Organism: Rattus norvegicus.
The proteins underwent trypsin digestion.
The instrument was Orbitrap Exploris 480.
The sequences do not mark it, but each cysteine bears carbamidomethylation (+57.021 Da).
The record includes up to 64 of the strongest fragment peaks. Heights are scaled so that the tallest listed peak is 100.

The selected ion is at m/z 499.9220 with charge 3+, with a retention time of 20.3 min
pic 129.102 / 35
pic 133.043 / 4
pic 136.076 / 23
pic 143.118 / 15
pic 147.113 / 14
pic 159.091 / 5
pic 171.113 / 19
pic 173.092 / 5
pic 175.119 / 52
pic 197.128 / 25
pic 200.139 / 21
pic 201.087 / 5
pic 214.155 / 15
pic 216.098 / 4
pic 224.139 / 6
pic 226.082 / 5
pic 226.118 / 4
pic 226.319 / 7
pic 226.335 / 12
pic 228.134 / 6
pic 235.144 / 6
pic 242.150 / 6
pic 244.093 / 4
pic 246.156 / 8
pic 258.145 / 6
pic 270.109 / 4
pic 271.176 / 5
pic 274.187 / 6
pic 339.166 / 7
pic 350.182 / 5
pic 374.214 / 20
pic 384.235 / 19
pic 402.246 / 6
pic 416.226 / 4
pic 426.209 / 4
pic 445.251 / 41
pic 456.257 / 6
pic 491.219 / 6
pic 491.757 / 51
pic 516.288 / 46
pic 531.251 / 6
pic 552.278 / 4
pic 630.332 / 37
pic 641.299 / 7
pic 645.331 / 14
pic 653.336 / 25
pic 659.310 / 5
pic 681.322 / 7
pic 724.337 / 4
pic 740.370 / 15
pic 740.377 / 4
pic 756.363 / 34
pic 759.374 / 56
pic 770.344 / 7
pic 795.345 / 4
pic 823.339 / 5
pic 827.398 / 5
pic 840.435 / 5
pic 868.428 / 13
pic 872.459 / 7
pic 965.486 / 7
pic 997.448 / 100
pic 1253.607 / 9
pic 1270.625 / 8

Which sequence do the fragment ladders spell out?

Precursor m/z 499.9220 at 3+ works out to 1496.744 Da neutral mass.

y series, reading in from the C-terminus, initial value water plus a proton (19.018):
y1 175.119: +156.101 = R
y2 246.156: +71.037 = A
y3 374.214: +128.058 = Q
y4 445.251: +71.037 = A
y5 516.288: +71.037 = A
y6 630.332: +114.044 = N
y ion 1270.625: +640.293 = residues not identified by this step
Gap from the last y ion to MH+: 227.13 = possibly A + R, or L/I + N, or Q + V (order not shown)

From a start of one proton (1.007), the b ions read from the N-terminal end:
b2 228.134: +227.127 = possibly A + R, or L/I + N, or Q + V (order not shown)
b3 384.235: +156.101 = R
b ion 653.336: +269.101 = residues not identified by this step
b ion 740.370: +87.034 = S
b ion 868.428: +128.058 = Q

Sequence with mass gaps: <gap 227.127>R<gap 269.101>SQNAAQAR.

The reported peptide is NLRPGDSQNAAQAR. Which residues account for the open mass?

NL weighs 227.127, for the gap of 227.127.
PGD weighs 269.101, for the gap of 269.101.
The peptide's calculated mass is 1496.744 Da.

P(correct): 99%
Fragment matches:
175.119  y1
516.288  y5
445.251  y4
630.332  y6
653.336  b6
200.139  a2
374.214  y3
384.235  b3
740.370  b7
868.428  b8
1253.607  y12-NH3
246.156  y2
1270.625  y12
228.134  b2
840.435  a8
270.109  int(PGD)
426.209  int(RPGD)
Probably mixed in: QLNENQVR, charge 2, m/z 500.76; its peaks: b2 242.150, y2 274.187, y3 402.246, y5 645.331, y6 759.374, y7 872.459